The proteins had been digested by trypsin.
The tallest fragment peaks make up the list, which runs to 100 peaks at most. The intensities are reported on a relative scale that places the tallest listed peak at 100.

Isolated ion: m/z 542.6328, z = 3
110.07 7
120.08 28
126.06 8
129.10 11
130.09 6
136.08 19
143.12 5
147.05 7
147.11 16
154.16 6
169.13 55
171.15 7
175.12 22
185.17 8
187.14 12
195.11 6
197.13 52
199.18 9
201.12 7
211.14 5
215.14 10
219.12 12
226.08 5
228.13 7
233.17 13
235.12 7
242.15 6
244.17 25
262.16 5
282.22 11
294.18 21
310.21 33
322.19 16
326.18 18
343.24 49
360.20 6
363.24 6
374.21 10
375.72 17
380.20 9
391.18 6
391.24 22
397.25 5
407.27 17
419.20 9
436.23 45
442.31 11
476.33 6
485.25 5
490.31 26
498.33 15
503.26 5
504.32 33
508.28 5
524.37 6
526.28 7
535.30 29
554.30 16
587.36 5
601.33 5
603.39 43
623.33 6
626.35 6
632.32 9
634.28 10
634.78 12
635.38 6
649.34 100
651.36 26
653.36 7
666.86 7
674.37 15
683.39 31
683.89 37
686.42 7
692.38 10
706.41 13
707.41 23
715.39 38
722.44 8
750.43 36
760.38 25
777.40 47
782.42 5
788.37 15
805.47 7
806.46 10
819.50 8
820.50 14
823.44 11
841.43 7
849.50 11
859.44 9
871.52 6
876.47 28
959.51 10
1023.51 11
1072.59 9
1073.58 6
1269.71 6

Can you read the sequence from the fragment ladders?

A precursor at m/z 542.6328 with charge 3+ means a neutral mass of 1624.877 Da.

y fragments, read from the C-terminus, starting with one water and one proton (19.018):
y1 175.12: +156.10 = R
y2 322.19: +147.07 = F
y3 436.23: +114.04 = N
y4 535.30: +99.07 = V
y5 649.34: +114.04 = N
y6 777.40: +128.06 = Q
y7 876.47: +99.07 = V
y8 1023.51: +147.04 = M(+15.99)
The last y ion falls 602.37 short of MH+, which corresponds to a gap that this step does not resolve

b ladder, read from the N-terminal end, beginning with a proton (1.007):
b2 197.13: +196.12 = perhaps P + V (order unknown)
b3 294.18: +97.05 = P
b4 391.24: +97.06 = P
b5 490.31: +99.07 = V
b6 603.39: +113.08 = L/I
b7 750.43: +147.04 = M(+15.99)
b8 849.50: +99.07 = V

Partial sequence: (196.12 Da)PPVLM(ox)VQNVNFR. L = Leu or Ile.

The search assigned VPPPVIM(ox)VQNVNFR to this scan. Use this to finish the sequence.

196.12 Da is VP, whose residues add up to 196.121.
Calculated mass 1624.876 Da; observed 1624.877 Da.

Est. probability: 95%
Fragment annotation:
175.12 → y1 +R
322.19 → y2 +F
436.23 → y3 +N
535.30 → y4 +V
649.34 → y5 +N
777.40 → y6 +Q
876.47 → y7 +V
1023.51 → y8 +M(ox)
666.86 → y11(2+) +PVI
715.39 → y12(2+) +P
197.13 → b2 +VP
294.18 → b3 +P
391.24 → b4 +P
490.31 → b5 +V
603.39 → b6 +I
750.43 → b7 +M(ox)
849.50 → b8 +V
419.20 → y3-NH3
632.32 → y5-NH3
760.38 → y6-NH3
859.44 → y7-NH3
959.51 → y8-CH4SO
1072.59 → y9-CH4SO
683.39 → y12-CH4SO(2+)
686.42 → b7-CH4SO
1073.58 → b10-H2O
169.13 → a2
363.24 → a4
195.11 → PP internal
228.13 → VQ internal
310.21 → PVI internal
360.20 → VIM(ox) internal
407.27 → PPVI internal
504.32 → PPPVI internal
554.30 → PPVIM(ox) internal
651.36 → PPPVIM(ox) internal
120.08 → F immonium
683.89 → y12-CH4SO(2+) iso1